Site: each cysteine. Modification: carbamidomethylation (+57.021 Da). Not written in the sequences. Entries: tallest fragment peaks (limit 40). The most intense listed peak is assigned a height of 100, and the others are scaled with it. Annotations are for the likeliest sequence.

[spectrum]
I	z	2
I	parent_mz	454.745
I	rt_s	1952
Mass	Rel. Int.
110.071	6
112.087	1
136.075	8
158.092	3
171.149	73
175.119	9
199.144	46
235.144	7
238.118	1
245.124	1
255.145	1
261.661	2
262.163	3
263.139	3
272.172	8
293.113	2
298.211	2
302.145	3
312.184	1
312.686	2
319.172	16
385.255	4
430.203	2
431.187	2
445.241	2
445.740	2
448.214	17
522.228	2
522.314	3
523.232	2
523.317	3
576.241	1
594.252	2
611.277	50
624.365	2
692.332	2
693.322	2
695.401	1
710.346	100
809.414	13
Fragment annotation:
ion	m/z
imm R-NH3	112.087
imm Y	136.075
y1-NH3	158.092
a2	171.149
y1	175.119
b2	199.144
int. VY-CO	235.144
y2-NH3	245.124
int. VY	263.139
int. YE	293.113
b3	298.211
y3-NH3	302.145
y3	319.172
y4-H2O	430.203
y4-NH3	431.187
p-H2O++	445.740
y4	448.214
y5-NH3	594.252
y5	611.277
y6-H2O	692.332
y6-NH3	693.322
y6	710.346
y7	809.414
Rank 1: VVVYEGSR
Confidence in the match: confident, 99%
Other candidates: none
Backbone bonds with an ion: 6 of 7
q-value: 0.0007

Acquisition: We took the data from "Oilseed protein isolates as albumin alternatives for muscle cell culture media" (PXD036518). The sample: organism: Brassica napus; material: rapeseed protein isolate; extract: alkaline extraction, acid precipitation, soluble at pH 7.2, ultrafiltration 3 kDa. Digest: trypsin. Data were collected with HCD fragmentation on Orbitrap Exploris 480.